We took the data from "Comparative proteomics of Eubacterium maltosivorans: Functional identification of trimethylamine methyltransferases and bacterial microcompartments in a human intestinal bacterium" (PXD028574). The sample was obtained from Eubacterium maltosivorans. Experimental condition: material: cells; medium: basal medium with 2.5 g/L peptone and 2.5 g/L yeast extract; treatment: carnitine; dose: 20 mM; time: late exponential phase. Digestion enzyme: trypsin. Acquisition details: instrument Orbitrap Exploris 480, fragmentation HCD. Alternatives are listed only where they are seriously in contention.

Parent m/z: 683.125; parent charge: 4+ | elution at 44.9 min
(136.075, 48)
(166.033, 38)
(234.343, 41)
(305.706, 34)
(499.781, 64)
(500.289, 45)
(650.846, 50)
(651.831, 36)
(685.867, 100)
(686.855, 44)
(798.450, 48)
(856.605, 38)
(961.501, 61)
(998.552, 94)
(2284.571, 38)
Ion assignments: 998.552 y10 | 499.781 y10++ | 685.867 y14++ | 500.289 b4 | 798.450 b7 | 961.501 b8 | 136.075 imm. Y
Candidate: IRETIANYLTAIAETAPEAVKAAANK [0.60] / something else [0.40]
Observed mass: 2728.471 Da